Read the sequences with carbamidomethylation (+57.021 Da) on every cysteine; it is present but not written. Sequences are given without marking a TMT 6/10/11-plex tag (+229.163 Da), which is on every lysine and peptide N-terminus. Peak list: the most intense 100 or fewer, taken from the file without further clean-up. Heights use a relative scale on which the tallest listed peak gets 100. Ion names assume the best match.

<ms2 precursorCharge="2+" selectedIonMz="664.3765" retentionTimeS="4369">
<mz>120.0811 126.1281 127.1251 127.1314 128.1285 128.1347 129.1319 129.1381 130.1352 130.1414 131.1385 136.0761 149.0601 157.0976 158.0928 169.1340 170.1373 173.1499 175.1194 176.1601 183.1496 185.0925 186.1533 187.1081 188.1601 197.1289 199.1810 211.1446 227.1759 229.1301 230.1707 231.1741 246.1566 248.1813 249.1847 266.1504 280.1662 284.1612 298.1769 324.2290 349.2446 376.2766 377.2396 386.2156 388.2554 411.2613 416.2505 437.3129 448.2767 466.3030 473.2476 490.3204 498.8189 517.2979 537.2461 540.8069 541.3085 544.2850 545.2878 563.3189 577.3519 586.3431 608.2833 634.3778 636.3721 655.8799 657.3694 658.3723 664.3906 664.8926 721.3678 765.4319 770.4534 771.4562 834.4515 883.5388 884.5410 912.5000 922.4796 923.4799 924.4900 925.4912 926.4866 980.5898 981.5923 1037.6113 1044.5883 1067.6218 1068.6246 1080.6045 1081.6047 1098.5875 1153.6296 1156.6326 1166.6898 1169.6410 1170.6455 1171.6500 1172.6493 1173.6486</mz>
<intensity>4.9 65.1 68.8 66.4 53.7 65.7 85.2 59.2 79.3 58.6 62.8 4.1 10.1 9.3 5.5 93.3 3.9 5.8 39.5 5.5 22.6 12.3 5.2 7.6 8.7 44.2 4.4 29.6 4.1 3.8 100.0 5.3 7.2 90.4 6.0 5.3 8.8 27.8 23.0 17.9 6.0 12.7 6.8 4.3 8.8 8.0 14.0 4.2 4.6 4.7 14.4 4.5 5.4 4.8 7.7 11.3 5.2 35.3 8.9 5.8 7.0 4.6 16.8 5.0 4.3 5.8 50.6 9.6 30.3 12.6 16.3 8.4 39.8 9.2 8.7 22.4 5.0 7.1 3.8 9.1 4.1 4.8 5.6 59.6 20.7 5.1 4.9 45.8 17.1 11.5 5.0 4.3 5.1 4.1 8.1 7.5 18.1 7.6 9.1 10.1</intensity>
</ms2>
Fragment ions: y1 +K at 376.28, y2 +N at 490.32, y3 +S at 577.35, y5 +TS at 765.43, y6 +F at 912.50, b1 +W at 416.25, b2 +F at 563.32, a1 at 388.26, a3 at 636.37, immonium F at 120.08, intact tag at 230.17, tag reporter at 126.13, tag reporter at 127.13, tag reporter at 127.13, tag reporter at 128.13, tag reporter at 128.13, tag reporter at 129.13, tag reporter at 129.14, tag reporter at 130.14, tag reporter at 130.14, tag reporter at 131.14, intact tag isotope at 231.17
Best match: WFTSSNK, 90%
Modified residues: only the fixed ones | Source protein: E3 ubiquitin-protein ligase listerin (Ltn1, Q6A009) | Protein positions: 1750-1756 | Measured neutral mass: 1326.738 Da

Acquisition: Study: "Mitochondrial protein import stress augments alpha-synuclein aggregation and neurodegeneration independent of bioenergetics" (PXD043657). Material from Mus musculus was analysed. Conditions of this sample: material: spinal cord, Triton X-100 insoluble fraction; extract: 0.5% Triton X-100 insoluble fraction. The proteins were cleaved with trypsin. Measured on Orbitrap Fusion Lumos.